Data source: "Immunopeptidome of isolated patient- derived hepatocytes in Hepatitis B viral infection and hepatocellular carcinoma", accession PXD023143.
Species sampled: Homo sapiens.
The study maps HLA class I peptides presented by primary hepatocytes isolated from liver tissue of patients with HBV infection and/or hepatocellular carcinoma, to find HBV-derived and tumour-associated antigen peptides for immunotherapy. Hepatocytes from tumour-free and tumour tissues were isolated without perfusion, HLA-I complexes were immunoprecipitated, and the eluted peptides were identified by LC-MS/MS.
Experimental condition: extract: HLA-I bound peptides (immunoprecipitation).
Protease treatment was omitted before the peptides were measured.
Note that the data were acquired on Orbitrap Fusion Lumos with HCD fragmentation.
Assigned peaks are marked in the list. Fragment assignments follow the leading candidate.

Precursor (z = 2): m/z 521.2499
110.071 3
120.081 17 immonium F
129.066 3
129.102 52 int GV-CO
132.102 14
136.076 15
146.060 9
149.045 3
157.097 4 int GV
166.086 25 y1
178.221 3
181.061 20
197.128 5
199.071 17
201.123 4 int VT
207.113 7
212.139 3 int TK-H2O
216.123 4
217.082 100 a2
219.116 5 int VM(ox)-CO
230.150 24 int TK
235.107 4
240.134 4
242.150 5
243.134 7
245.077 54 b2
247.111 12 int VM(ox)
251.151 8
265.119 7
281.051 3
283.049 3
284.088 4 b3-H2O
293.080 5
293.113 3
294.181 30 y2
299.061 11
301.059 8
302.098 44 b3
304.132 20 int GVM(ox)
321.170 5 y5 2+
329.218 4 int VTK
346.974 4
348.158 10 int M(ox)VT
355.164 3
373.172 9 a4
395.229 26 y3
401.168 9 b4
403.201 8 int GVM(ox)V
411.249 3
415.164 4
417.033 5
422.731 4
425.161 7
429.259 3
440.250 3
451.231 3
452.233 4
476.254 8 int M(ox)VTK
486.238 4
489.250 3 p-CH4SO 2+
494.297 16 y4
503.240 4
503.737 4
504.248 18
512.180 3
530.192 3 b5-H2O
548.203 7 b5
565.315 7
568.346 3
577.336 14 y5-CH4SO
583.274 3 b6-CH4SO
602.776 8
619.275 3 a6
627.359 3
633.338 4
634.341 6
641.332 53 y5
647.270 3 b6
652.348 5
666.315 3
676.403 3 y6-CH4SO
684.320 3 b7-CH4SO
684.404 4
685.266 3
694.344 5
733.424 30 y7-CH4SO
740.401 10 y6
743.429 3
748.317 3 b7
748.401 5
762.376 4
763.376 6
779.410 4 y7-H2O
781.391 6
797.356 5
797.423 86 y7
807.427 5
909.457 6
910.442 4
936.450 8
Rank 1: DEGVM(ox)VTKF
Confidence: confident
Precursor error: +0.4 ppm
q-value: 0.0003
Source protein: Interleukin-1 receptor antagonist protein (IL1RN, P18510)
Protein's organism: Homo sapiens
Order not shown by the fragments: D1-E2